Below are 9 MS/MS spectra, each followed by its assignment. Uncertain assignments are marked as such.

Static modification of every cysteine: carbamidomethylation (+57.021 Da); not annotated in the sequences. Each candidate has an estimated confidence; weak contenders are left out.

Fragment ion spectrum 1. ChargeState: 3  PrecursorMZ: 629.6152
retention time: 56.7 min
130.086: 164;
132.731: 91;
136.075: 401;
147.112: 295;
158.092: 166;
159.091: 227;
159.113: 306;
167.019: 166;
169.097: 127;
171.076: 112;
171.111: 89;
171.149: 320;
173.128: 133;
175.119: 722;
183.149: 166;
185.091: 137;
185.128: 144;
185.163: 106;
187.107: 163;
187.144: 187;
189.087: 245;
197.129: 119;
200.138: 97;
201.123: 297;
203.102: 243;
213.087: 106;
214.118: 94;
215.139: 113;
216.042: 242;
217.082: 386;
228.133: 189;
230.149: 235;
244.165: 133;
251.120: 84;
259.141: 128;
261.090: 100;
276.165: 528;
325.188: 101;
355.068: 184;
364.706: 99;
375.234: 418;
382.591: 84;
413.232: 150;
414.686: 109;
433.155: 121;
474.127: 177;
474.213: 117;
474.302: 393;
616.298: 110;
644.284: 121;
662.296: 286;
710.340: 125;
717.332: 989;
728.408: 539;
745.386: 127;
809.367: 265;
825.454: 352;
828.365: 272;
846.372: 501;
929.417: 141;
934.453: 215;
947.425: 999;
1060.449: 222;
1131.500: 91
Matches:
  TKSETDFMTEY(ph)VVTR [0.99]
Order taken from the database: T1-K2, S3-D6
Ion assignments:
mz,ion
175.119,y1
276.165,y2
375.234,y3
474.302,y4
717.332,y5
846.372,y6
947.425,y7
474.213,y7^2+
230.149,b2
662.296,b6
809.367,b7
158.092,y1-NH3
259.141,y2-NH3
828.365,y6-H2O
414.686,y6-H2O^2+
929.417,y7-H2O
1060.449,y8-H2O
644.284,b6-H2O
173.128,int. VT-CO
189.087,int. SE-CO
201.123,int. VT
217.082,int. SE
433.155,int. SETD
474.127,int. TEY(ph)
136.075,immonium Y
216.042,immonium Y(ph)

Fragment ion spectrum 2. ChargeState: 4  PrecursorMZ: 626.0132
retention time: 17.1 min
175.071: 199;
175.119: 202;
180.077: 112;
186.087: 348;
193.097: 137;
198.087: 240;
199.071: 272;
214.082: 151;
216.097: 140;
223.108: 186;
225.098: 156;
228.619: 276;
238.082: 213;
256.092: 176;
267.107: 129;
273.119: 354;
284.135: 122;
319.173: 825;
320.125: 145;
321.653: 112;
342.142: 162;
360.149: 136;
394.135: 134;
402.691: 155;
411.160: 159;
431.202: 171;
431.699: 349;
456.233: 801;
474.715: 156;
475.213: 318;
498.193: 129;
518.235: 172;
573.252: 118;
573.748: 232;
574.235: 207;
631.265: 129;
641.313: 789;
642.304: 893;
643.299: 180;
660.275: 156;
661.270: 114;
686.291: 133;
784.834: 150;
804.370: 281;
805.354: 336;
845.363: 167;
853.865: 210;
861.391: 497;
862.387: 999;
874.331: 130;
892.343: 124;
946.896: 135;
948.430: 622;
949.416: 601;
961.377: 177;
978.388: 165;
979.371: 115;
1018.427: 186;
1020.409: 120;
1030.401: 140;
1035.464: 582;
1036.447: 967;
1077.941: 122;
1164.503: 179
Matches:
  SGQSSYGQ(deam)HSSGSSQSSGYGQHGSR [0.45]
  SGQSSYGQHSSGSSQ(deam)SSGYGQHGSR [0.40]
  none of these [0.15]
Positional isomers that this scan does not fully resolve.
From protein: Filaggrin-2 (FLG2, Q5D862)
Taxon: Homo sapiens
Ion assignments (top candidate):
mz,ion
175.119,y1
319.173,y3
456.233,y4
228.619,y4^2+
641.313,y6
804.370,y7
402.691,y7^2+
861.391,y8
431.202,y8^2+
948.430,y9
474.715,y9^2+
1035.464,y10
518.235,y10^2+
784.834,y16^2+
631.265,y19^3+
273.119,b3
360.149,b4
1020.409,b10
284.135,y5-NH3^2+
1018.427,y10-NH3
573.252,y11-H2O^2+
573.748,y11-NH3^2+
256.092,b3-NH3
342.142,b4-H2O
175.071,int. SS
186.087,int. GQ
198.087,int. QS-H2O
216.097,int. QS
225.098,int. HS
267.107,int. Q(deam)H
411.160,int. GQ(deam)HS

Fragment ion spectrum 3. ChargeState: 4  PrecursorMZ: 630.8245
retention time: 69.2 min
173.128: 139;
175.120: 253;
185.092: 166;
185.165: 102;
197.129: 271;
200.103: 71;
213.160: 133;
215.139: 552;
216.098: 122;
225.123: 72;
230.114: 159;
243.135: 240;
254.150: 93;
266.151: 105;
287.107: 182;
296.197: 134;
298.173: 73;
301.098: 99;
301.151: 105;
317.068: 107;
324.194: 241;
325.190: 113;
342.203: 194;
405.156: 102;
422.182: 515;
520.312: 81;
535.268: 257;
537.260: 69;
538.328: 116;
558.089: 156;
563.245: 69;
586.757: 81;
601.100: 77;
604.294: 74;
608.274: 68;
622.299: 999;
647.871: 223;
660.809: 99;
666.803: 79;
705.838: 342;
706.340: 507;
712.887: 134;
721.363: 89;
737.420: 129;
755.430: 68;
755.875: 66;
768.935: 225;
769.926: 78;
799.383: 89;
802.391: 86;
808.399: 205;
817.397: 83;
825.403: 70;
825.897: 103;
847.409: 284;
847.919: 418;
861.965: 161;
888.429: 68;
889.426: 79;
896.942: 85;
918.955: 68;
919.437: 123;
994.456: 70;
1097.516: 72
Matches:
  DIVMTQTAPSALVTPGESVSISCR at M+1 [0.90]
Order taken from the database: D1-P15, G16-E17, S22-C23
Ion assignments:
mz,ion
175.120,y1
422.182,y3
535.268,y4
622.299,y5
721.363,y6
808.399,y7
994.456,y9
405.156,y3-NH3
604.294,y5-H2O
919.437,y8-H2O
537.260,y10-H2O^2+
1097.516,b11-H2O
301.151,int. QTA

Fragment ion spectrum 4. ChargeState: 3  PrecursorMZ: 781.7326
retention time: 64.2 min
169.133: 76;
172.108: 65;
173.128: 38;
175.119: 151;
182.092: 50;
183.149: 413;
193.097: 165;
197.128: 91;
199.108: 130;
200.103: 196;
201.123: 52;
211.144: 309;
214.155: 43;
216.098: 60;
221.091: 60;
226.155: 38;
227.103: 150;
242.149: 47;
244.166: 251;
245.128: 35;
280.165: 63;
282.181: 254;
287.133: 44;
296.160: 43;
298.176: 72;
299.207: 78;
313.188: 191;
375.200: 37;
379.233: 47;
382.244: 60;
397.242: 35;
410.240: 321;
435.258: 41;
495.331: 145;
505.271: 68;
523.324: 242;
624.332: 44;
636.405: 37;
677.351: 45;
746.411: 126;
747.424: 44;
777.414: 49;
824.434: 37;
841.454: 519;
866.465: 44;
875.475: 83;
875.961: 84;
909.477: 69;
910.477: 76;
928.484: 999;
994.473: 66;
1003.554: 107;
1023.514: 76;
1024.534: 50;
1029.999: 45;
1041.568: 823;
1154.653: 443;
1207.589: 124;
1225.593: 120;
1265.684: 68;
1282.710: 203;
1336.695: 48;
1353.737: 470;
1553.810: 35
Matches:
  GYFPEPVTVKW(ox)NYGALSSGVR [0.40]
  none of these [0.60]
Ion assignments:
mz,ion
175.119,y1
505.271,y5
746.411,y8
909.477,y9
1023.514,y10
1225.593,y11
677.351,y12^2+
1553.810,y14
777.414,y14^2+
875.475,y16^2+
221.091,b2
1207.589,y11-H2O
866.465,y16-H2O^2+
193.097,a2
910.477,y9 isotope

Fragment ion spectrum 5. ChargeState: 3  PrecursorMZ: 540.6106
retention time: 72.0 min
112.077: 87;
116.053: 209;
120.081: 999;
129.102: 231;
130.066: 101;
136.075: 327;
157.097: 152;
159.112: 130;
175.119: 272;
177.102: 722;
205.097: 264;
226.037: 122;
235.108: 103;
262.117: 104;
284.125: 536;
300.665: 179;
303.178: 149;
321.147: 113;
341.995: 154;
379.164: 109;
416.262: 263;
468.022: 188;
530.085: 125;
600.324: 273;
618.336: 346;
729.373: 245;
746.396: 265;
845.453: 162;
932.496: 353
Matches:
  GFSPADISVQW(ox)LQR [0.90]
Order taken from the database: G1-F2, S3-I7, S8-V9
Ion assignments:
mz,ion
175.119,y1
303.178,y2
416.262,y3
618.336,y4
746.396,y5
932.496,y7
205.097,b2
600.324,y4-H2O
729.373,y5-NH3
177.102,a2
235.108,int. FS
284.125,int. PAD
120.081,immonium F

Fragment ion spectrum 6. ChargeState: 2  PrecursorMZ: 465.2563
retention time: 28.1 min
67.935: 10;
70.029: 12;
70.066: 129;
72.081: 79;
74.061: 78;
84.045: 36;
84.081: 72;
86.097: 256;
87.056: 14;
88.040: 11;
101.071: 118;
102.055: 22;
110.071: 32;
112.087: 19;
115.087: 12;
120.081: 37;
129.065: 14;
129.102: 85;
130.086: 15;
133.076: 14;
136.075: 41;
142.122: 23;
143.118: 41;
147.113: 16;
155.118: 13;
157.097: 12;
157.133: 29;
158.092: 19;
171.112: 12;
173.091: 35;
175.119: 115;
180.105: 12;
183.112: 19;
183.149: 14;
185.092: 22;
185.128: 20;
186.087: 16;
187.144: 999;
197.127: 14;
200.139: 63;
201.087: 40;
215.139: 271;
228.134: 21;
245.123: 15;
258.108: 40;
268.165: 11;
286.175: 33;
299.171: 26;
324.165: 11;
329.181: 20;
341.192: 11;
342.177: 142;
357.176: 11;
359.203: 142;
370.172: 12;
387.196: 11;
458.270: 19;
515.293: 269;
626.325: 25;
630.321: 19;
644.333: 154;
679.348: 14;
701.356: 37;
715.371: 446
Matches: no peptide assigned

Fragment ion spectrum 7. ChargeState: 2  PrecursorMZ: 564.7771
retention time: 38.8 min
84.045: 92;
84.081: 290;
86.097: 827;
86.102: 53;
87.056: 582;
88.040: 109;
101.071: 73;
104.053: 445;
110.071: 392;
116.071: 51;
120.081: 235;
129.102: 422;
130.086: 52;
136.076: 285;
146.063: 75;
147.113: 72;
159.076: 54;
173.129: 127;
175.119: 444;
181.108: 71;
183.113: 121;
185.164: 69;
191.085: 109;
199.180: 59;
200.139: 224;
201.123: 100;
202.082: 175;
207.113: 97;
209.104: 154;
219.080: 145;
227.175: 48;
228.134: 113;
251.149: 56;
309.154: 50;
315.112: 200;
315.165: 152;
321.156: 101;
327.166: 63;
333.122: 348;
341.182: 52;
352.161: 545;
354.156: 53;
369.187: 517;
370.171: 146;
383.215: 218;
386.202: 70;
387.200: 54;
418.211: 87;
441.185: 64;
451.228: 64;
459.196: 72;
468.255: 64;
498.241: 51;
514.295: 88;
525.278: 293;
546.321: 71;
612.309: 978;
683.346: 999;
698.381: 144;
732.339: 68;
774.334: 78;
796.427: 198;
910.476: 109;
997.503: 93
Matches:
  MSNLASGVPD(-h2o)R [0.85]
  none of these [0.15]
Order taken from the database: P9-D10
Ion assignments:
mz,ion
175.119,y1
369.187,y3
468.255,y4
525.278,y5
612.309,y6
683.346,y7
796.427,y8
910.476,y9
997.503,y10
219.080,b2
333.122,b3
352.161,y3-NH3
451.228,y4-NH3
315.112,b3-H2O
191.085,a2
159.076,int. AS
200.139,int. NL-CO
202.082,int. SN
228.134,int. NL
315.165,int. SNL
341.182,int. SGVP
386.202,int. SNLA
86.097,immonium L/I
87.056,immonium N
104.053,immonium M

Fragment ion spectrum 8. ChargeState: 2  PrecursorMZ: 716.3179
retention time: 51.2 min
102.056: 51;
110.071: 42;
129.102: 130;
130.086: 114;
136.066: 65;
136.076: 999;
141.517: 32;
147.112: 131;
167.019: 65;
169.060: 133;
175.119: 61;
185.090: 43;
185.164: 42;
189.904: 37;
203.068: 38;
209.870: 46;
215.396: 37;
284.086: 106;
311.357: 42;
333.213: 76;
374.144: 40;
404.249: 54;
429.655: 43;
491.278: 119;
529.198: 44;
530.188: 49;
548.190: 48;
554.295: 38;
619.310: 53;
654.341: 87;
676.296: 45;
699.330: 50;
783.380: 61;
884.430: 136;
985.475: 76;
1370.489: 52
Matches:
  AN(-nh3)DYTTEYSASVK [0.75]
  none of these [0.25]
Ion assignments:
mz,ion
147.112,y1
333.213,y3
404.249,y4
491.278,y5
654.341,y6
783.380,y7
884.430,y8
985.475,y9
169.060,b2
284.086,b3
548.190,b5
129.102,y1-H2O
130.086,y1-NH3
530.188,b5-H2O
102.056,immonium E
136.076,immonium Y

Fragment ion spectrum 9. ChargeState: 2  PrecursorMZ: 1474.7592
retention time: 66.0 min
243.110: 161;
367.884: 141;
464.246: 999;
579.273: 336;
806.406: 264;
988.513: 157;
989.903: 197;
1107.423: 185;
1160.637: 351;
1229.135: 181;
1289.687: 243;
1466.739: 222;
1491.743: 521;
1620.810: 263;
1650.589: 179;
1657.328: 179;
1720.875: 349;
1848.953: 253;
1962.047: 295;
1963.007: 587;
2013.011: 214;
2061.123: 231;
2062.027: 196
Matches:
  FLEQQNQVLQTKW(ox)ELLQQVDTSTR [0.40]
  none of these [0.60]
Ion assignments:
mz,ion
464.246,y4
579.273,y5
806.406,y7
1160.637,y10
1289.687,y11
1491.743,y12
1720.875,y14
1848.953,y15
1962.047,y16
2061.123,y17
243.110,int. QN

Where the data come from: Organism(s): Arabidopsis thaliana. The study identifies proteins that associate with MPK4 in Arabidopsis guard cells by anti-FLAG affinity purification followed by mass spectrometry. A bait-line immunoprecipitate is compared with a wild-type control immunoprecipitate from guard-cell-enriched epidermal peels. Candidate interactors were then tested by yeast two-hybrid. Sample details: treatment: bait: anti-FLAG immunoprecipitation; extract: anti-FLAG immunoprecipitate. The enzyme used for digestion was trypsin. The measurements used Q Exactive as the mass spectrometer and HCD for fragmentation.